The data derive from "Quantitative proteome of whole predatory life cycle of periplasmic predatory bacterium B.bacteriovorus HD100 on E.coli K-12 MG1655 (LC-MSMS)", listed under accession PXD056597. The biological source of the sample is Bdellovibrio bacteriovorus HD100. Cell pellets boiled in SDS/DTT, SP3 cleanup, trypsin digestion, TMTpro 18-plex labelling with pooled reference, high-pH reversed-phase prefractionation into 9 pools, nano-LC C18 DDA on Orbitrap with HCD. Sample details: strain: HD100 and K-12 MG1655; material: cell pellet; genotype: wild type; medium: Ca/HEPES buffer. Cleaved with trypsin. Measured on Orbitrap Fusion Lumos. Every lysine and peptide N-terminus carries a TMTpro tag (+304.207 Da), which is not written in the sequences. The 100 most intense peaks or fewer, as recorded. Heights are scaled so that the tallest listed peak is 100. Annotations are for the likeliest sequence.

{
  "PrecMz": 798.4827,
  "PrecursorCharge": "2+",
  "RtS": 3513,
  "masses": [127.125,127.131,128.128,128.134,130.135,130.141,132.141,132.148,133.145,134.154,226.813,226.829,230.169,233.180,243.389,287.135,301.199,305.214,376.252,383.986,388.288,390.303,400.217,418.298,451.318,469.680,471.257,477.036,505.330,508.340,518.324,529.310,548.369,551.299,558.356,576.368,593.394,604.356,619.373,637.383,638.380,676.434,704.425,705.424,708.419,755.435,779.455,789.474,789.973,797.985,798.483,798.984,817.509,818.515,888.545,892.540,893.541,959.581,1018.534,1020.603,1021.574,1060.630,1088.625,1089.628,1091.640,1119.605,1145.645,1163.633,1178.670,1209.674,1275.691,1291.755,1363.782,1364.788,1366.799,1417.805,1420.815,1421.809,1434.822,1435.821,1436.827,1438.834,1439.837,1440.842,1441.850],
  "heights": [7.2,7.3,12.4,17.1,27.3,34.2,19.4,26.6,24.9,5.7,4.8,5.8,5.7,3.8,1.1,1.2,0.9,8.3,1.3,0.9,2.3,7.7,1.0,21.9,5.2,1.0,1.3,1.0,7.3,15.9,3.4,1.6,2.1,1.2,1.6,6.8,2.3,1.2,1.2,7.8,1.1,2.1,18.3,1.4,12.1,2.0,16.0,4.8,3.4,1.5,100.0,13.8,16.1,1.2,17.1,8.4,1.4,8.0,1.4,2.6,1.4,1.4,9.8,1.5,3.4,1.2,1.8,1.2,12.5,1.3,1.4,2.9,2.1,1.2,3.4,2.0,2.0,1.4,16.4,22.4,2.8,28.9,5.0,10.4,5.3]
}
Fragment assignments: {"451.318": "y(1) +K", "508.340": "y(2) +G", "637.383": "y(3) +E", "708.419": "y(4) +A", "779.455": "y(5) +A", "892.540": "y(6) +L", "1020.603": "y(7) +Q", "1091.640": "y(8) +A", "1178.670": "y(9) +S", "418.298": "b(1) +I", "505.330": "b(2) +S", "576.368": "b(3) +A", "704.425": "b(4) +Q", "817.509": "b(5) +L", "888.545": "b(6) +A", "959.581": "b(7) +A", "1088.625": "b(8) +E", "1145.645": "b(9) +G", "619.373": "y(3)-H2O", "558.356": "b(3)-H2O", "390.303": "a(1)", "548.369": "a(3)", "676.434": "a(4)", "1060.630": "a(8)", "789.474": "parent-H2O 2+", "798.483": "parent 2+", "287.135": "internal SAQ", "400.217": "internal SAQL", "305.214": "intact tag", "127.125": "tag reporter", "127.131": "tag reporter", "128.128": "tag reporter", "128.134": "tag reporter", "130.135": "tag reporter", "130.141": "tag reporter", "132.141": "tag reporter", "132.148": "tag reporter", "133.145": "tag reporter", "134.154": "tag reporter", "705.424": "b(4) iso1", "789.973": "parent-H2O 2+ iso1", "798.984": "parent 2+ iso1", "818.515": "b(5) iso1", "893.541": "y(6) iso1", "1089.628": "b(8) iso1"}
Call: ISAQLAAEGK
Conf.: 99%
Mods: only the fixed ones
Formula: C58[13C]14H124N14[15N]4O21
Error: -1.9 ppm
Cleavages seen: 9 of 9
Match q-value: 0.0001
From protein: Signal recognition particle receptor FtsY (ftsY, Q6MNR5)
Protein positions: 221-230
Organism: Bdellovibrio bacteriovorus
Stretches of unproven order: none